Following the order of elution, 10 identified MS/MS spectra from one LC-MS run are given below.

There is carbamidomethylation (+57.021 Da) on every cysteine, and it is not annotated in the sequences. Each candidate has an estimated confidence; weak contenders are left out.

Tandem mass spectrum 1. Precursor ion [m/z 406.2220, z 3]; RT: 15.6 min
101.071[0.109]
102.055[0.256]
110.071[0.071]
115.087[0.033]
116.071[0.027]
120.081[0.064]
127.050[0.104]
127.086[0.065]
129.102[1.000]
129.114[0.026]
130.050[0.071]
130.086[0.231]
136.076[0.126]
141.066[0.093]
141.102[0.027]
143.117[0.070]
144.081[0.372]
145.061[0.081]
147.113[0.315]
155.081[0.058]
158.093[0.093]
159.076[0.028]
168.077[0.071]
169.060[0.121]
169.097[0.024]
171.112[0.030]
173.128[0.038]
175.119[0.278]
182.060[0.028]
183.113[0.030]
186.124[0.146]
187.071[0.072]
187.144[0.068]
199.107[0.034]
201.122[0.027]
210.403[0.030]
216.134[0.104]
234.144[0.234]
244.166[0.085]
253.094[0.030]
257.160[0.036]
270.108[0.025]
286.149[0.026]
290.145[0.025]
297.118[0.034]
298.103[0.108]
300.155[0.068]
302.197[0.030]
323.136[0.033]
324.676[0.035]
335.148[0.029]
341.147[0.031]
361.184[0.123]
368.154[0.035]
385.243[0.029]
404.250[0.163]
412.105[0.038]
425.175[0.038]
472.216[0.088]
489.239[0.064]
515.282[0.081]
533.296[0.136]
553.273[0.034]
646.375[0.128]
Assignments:
147.113: y1
234.144: y2
404.250: y4
533.296: y5
646.375: y6
286.149: b6++
129.102: y1-H2O
130.086: y1-NH3
216.134: y2-H2O
515.282: y5-H2O
168.077: b2-H2O
169.060: b2-NH3
297.118: b3-H2O
298.103: b3-NH3
368.154: b4-H2O
425.175: b5-H2O
553.273: b6-H2O
101.071: a1
158.093: a2
257.160: int(AGK)
300.155: int(LEG)
102.055: immonium E
Call: QGEAGKLEGISK
Certainty: probable
Modifications: none | Bond coverage: 5 of 11 | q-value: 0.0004

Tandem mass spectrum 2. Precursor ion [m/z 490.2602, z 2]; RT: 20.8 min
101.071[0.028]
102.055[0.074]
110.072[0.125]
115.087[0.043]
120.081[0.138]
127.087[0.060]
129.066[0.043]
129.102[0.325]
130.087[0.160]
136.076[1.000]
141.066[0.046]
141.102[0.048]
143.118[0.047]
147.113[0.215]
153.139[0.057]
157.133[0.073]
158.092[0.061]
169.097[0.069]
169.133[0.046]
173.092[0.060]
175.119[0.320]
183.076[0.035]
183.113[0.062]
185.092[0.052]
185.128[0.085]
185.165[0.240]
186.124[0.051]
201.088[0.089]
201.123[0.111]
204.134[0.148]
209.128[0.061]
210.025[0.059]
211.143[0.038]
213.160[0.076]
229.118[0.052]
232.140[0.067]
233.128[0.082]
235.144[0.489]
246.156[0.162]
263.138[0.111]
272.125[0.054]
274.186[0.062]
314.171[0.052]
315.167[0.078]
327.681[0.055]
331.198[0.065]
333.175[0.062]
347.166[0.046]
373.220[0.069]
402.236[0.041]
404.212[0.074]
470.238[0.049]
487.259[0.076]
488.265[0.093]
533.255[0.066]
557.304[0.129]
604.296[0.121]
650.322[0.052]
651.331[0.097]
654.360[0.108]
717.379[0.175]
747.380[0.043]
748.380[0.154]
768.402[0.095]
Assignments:
147.113: y1
204.134: y2
333.175: y3
404.212: y4
533.255: y5
604.296: y6
717.379: y7
263.138: b2
129.102: y1-H2O
130.087: y1-NH3
186.124: y2-H2O
315.167: y3-H2O
235.144: a2
272.125: int(AEA)
314.171: int(IAE)
102.055: immonium E
136.076: immonium Y
Call: YVIAEAEGK
Certainty: secure
Modifications: none | Bond coverage: 7 of 8 | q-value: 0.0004

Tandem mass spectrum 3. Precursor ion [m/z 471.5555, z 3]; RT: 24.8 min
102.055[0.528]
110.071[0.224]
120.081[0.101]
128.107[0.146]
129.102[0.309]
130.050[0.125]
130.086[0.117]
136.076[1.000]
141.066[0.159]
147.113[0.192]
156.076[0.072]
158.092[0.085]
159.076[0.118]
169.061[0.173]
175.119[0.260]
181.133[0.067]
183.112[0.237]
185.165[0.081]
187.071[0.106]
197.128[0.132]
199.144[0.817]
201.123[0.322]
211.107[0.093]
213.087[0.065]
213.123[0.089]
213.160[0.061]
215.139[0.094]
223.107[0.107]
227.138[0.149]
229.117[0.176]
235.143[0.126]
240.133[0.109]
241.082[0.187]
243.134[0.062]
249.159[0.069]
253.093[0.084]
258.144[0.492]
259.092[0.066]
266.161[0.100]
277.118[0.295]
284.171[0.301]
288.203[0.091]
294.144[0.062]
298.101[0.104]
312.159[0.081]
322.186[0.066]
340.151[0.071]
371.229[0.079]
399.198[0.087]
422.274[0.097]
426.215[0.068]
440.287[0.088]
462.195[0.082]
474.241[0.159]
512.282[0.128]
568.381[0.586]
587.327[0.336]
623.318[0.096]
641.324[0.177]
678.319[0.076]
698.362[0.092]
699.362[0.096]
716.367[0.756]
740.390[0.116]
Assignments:
147.113: y1
284.171: y2
399.198: y3
512.282: y4
641.324: y5
740.390: y6
187.071: b2
129.102: y1-H2O
130.086: y1-NH3
266.161: y2-H2O
623.318: y5-H2O
312.159: y5-H2O++
426.215: y7-H2O++
169.061: b2-H2O
298.101: b3-H2O
102.055: a1
159.076: a2
110.071: immonium H
Call: EGEEVEVELDHK
Certainty: secure
Modifications: none | Bond coverage: 7 of 11 | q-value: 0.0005

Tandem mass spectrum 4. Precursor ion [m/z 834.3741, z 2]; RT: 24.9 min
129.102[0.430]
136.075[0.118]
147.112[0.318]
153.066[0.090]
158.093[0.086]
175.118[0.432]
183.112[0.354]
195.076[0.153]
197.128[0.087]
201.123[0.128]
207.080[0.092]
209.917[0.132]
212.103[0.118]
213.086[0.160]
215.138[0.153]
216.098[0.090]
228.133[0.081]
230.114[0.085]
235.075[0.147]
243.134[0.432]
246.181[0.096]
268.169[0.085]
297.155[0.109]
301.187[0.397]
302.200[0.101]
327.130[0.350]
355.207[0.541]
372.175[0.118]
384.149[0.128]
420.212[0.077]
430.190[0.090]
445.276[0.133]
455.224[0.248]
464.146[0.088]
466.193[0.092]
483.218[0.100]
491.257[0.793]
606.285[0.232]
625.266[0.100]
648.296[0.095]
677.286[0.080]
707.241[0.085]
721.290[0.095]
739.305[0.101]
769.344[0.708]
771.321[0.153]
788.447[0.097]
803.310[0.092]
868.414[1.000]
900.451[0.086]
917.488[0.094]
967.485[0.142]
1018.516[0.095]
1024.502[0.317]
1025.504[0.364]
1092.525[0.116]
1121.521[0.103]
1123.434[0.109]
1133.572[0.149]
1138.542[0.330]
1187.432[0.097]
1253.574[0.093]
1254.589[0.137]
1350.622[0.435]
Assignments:
147.112: y1
246.181: y2
445.276: y4
788.447: y7
917.488: y8
1133.572: y10
235.075: b2
464.146: b4
129.102: y1-H2O
207.080: a2
Call: M(ox)SNDADTELTEAQVK
Certainty: probable
Modifications: oxidation on M1 | Bond coverage: 8 of 14 | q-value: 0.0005

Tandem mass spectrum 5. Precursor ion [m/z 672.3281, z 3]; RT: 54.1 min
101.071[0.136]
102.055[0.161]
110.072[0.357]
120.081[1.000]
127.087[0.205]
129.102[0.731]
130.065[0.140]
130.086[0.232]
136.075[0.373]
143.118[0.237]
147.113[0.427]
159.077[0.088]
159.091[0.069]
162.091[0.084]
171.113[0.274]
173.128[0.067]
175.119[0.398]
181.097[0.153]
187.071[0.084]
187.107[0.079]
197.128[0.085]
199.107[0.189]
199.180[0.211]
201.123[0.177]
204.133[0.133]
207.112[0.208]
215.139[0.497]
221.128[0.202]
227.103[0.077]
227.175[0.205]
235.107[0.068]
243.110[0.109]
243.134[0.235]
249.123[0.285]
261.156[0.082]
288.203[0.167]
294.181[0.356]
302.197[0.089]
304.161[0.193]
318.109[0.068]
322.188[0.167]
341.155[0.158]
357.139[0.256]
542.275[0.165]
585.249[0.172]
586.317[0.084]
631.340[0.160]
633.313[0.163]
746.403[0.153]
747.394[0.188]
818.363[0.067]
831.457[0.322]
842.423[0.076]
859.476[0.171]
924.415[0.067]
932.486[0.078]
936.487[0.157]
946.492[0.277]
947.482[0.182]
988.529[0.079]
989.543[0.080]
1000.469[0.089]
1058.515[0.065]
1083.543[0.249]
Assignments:
175.119: y1
304.161: y2
631.340: y5
831.457: y7
946.492: y8
1083.543: y9
542.275: y9++
235.107: b2
207.112: a2
357.139: int(PGSD)
585.249: int(PGSDVE)
102.055: immonium E
110.072: immonium H
120.081: immonium F
Call: FSPGSDVEIHDSIVVEER
Certainty: probable
Modifications: none | Bond coverage: 7 of 17 | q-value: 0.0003

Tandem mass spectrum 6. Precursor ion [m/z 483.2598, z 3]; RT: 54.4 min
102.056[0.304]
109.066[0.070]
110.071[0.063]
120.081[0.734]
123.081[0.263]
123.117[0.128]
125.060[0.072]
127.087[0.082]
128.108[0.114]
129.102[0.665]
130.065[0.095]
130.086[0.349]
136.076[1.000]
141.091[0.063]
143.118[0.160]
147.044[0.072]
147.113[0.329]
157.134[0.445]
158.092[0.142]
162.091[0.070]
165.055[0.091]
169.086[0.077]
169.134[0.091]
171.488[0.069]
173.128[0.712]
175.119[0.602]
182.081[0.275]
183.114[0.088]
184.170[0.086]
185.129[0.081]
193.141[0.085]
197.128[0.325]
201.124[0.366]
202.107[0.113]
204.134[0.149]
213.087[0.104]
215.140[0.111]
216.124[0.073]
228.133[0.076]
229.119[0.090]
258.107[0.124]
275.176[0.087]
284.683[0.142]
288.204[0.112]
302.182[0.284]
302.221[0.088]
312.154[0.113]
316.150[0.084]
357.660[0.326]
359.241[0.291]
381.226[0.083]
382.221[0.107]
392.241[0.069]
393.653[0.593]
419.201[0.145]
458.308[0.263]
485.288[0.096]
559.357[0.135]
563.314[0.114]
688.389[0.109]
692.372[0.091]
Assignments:
175.119: y1
288.204: y2
359.241: y3
458.308: y4
559.357: y5
201.124: b2
316.150: b3
158.092: y1-NH3
183.114: b2-H2O
173.128: a2
102.056: immonium E
Call: TVDLTTEETVALR
Certainty: secure
Modifications: none | Bond coverage: 7 of 12 | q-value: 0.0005

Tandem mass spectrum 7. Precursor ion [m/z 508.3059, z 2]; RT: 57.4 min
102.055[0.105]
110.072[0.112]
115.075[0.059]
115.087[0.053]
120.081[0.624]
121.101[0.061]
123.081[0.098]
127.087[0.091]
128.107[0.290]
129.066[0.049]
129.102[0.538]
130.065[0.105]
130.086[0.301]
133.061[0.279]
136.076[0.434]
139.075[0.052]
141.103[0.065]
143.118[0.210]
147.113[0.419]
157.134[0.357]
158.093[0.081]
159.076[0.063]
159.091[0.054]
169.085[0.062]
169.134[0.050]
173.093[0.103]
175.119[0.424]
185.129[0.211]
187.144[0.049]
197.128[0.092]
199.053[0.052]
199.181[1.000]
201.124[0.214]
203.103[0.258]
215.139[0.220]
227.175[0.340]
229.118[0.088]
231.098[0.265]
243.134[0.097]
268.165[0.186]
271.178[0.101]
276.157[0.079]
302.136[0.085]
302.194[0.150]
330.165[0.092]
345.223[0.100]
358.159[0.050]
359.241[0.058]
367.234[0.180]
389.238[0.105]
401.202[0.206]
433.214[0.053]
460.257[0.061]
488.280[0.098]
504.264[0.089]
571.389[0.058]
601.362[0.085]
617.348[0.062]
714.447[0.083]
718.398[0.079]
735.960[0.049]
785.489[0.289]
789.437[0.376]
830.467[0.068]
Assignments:
147.113: y1
276.157: y2
389.238: y3
504.264: y4
617.348: y5
718.398: y6
789.437: y7
227.175: b2
129.102: y1-H2O
130.086: y1-NH3
199.181: a2
330.165: int(TLD)
358.159: int(DLE)
401.202: int(ATLD)
102.055: immonium E
Call: LLATLDLEK
Certainty: secure
Modifications: none | Bond coverage: 7 of 8 | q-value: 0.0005
Probably co-isolated: TEALIEALR (2+), giving y1 175.119, b2 231.098, b3 302.136, y3 359.241, y4 488.280, y6 714.447, y7 785.489

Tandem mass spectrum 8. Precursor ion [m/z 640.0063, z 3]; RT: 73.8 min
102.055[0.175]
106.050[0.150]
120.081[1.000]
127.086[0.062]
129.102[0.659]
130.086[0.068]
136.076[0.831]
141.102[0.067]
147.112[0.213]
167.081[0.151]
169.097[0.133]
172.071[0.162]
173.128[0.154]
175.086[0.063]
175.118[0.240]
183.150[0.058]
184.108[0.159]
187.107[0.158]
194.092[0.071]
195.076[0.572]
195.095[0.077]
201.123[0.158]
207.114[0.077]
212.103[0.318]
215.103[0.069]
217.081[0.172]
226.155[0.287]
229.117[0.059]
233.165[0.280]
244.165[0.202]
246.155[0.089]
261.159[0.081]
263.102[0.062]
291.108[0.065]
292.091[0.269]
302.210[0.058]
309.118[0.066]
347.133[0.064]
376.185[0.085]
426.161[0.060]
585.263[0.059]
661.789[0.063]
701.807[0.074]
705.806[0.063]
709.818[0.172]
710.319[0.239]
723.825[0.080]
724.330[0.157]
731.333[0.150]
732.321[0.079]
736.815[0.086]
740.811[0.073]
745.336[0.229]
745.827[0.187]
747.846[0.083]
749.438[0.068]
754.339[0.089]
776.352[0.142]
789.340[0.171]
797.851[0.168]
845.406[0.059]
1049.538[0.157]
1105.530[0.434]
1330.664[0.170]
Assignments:
175.118: y1
732.321: y6
845.406: y7
1105.530: y9
1330.664: y11
261.159: b2
376.185: b3
233.165: a2
102.055: immonium E
120.081: immonium F
136.076: immonium Y
Call: LFDVLPKPYLNEEQGR
Certainty: probable
Modifications: none | Bond coverage: 7 of 15 | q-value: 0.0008

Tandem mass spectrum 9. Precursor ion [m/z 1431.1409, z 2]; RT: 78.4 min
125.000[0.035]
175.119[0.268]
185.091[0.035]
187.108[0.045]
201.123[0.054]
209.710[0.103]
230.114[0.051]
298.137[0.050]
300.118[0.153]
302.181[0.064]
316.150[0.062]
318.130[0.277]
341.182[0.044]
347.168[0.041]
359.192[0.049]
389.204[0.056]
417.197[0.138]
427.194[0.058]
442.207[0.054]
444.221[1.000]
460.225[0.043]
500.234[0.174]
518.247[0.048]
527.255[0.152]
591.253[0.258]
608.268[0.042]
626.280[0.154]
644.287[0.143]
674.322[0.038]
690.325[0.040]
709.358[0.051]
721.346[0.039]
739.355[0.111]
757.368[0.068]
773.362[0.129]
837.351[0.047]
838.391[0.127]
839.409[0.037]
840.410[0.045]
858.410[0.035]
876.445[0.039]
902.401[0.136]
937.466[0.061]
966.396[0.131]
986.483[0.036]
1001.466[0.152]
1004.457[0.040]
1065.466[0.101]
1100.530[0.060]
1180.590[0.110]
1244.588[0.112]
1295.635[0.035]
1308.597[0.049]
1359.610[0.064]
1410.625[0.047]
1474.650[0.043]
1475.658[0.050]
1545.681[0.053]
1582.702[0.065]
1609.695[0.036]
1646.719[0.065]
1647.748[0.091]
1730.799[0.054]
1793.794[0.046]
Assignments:
175.119: y1
347.168: y3
444.221: y4
591.253: y5
690.325: y6
837.351: y7
966.396: y8
1065.466: y9
1308.597: y12
1609.695: y15
318.130: b3
417.197: b4
518.247: b5
876.445: b9
427.194: y4-NH3
527.255: y5-CH4SO
773.362: y7-CH4SO
902.401: y8-CH4SO
1244.588: y12-CH4SO
1474.650: y14-CH4SO
1545.681: y15-CH4SO
1793.794: y17-CH4SO
185.091: b2-H2O
300.118: b3-H2O
500.234: b5-H2O
644.287: b7-H2O
757.368: b8-H2O
858.410: b9-H2O
986.483: b10-H2O
389.204: a4
187.108: int(SV)
201.123: int(VT)
230.114: int(TQ)
298.137: int(TDV-H2O)
316.150: int(TDV)
359.192: int(TGSI)
1475.658: y14-CH4SO iso1
Call: TTDVTGSITQFTADDGSVVEM(ox)VM(ox)PGDR
Certainty: secure
Modifications: oxidation on M21 and oxidation on M23 | Bond coverage: 14 of 26 | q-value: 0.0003

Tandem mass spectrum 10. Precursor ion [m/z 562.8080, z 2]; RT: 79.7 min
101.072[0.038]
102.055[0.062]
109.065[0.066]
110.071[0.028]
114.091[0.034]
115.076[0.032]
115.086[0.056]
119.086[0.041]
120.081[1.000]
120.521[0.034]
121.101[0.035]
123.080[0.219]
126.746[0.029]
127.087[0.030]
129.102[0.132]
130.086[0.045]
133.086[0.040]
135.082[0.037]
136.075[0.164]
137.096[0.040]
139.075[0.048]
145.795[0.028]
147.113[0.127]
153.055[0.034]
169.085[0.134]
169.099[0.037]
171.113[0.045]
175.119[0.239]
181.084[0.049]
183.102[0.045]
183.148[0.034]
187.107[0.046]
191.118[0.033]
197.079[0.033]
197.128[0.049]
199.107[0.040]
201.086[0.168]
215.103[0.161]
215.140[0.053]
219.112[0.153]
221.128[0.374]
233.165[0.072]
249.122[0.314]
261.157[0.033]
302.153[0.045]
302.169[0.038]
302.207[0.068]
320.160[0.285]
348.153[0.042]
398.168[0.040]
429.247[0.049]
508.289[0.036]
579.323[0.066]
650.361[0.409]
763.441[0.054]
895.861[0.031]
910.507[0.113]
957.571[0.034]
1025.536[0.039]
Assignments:
175.119: y1
508.289: y4
579.323: y5
650.361: y6
763.441: y7
910.507: y8
1025.536: y9
215.103: b2
187.107: a2
120.081: immonium F
Call: VDFIAASFVR
Certainty: secure
Modifications: none | Bond coverage: 7 of 9 | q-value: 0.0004

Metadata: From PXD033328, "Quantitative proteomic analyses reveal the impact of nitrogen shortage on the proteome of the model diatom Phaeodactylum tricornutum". The sample originates from Phaeodactylum tricornutum. The study provides a reference proteome of the model diatom Phaeodactylum tricornutum under nitrogen shortage. Cells were grown for 7 days in triplicate flasks in nitrogen-rich (10N10P) or nitrate-free (00N10P) artificial seawater medium, and proteomes were compared by label-free quantitative proteomics. Experimental condition: strain: Pt1 CCMP2561; material: cells; time: 7 days. Peptides were produced with trypsin as the protease. The instrument was Q Exactive HF, and the fragmentation method was HCD.